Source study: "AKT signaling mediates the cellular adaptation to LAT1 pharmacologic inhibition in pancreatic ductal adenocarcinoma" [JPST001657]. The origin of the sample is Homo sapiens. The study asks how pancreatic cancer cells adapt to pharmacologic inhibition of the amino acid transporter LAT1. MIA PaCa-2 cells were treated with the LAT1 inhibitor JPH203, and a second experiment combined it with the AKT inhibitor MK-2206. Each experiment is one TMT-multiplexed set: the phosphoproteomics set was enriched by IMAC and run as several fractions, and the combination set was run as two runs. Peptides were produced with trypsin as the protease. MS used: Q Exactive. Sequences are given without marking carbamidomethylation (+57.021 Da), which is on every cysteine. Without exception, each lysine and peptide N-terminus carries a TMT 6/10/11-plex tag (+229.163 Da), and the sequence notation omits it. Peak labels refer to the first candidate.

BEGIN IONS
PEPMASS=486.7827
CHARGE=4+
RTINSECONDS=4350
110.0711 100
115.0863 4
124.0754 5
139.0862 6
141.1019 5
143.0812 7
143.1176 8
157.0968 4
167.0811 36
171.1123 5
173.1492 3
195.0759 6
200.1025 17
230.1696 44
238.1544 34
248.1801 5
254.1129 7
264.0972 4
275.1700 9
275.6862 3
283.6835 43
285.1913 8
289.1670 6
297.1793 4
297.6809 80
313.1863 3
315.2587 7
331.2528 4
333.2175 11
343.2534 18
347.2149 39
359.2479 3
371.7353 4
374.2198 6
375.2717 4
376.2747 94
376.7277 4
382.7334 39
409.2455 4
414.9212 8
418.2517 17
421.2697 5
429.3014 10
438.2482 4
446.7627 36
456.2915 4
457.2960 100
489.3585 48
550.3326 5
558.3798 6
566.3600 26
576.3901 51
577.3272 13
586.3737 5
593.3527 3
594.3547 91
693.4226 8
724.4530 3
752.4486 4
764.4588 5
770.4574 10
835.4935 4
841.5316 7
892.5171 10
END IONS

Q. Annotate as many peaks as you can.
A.
110.07	H immonium
115.09	int(AA-CO)
143.08	int(AA)
143.12	int(VA-CO)
171.11	int(VA)
200.10	int(AAG)
230.17	intact tag
289.17	b3-NH3²⁺
297.68	b3²⁺
313.19	int(AAGL)
315.26	a1
343.25	b1
347.21	b4²⁺
359.25	y1-NH3
371.74	y5-H3PO4²⁺
374.22	b5-NH3²⁺
376.27	y1
382.73	b5²⁺
409.25	b6-H2O²⁺
418.25	b6²⁺
421.27	y6-H3PO4²⁺
429.30	a2
438.25	b7-NH3²⁺
446.76	b7²⁺
457.30	b2
489.36	y2
558.38	y3-H2O
566.36	a3
576.39	y3
577.33	b3-NH3
594.35	b3
693.42	b4
752.45	y13-H3PO4²⁺
764.46	b5
835.49	b6
841.53	y6-H3PO4
892.52	b7

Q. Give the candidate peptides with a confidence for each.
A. LNHVAAGLVS[Phospho]PSLK
Reliability: confident, 99%
Close rivals: none found

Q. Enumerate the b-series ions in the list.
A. b1, b2, b3, b4, b5, b6 and b7.

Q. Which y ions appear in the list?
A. y1, y2 and y3.

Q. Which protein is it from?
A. Serine/arginine-rich splicing factor 11 (SRSF11, Q05519), residues 198 to 211.

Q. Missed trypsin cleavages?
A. Missed sites: 0.